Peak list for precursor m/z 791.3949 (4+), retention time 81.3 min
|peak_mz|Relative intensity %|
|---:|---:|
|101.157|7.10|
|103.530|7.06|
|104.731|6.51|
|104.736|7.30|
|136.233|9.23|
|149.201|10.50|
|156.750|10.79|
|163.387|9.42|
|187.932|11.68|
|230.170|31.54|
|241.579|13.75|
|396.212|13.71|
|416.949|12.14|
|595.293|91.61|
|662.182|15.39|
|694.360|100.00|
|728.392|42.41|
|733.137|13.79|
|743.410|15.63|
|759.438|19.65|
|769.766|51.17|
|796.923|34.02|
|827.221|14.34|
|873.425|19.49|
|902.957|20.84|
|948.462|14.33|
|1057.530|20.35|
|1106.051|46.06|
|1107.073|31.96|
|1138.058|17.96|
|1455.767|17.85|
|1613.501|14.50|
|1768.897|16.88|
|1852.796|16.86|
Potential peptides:
1. (tmt)-SYDVPPPPM(ox)EPDHPFYSNISK(tmt)DR (prob. 0.90)
Chemical formula: C137[13C]8H214N32[15N]2O43S
Calculated monoisotopic mass: 3161.5534 Da
Precursor error: -0.9 ppm
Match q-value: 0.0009
Protein: Phosphoglycerate mutase (PGAM1, A0ABI7Y6N8)
Residues: 196-218
Species: Felis catus
Ions assigned: 230.170 intact tag, 595.293 b3, 694.360 b4, 728.392 y10++, 796.923 y11++, 902.957 y13++, 1106.051 y17-CH4SO++, 1138.058 y17++, 1455.767 y10

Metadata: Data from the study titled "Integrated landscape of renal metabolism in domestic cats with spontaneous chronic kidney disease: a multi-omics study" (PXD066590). Sample source (organism): Felis catus. Recorded for this sample: material: kidney medulla. For digestion, trypsin was used. What were the spectra measured on? Orbitrap Fusion Lumos.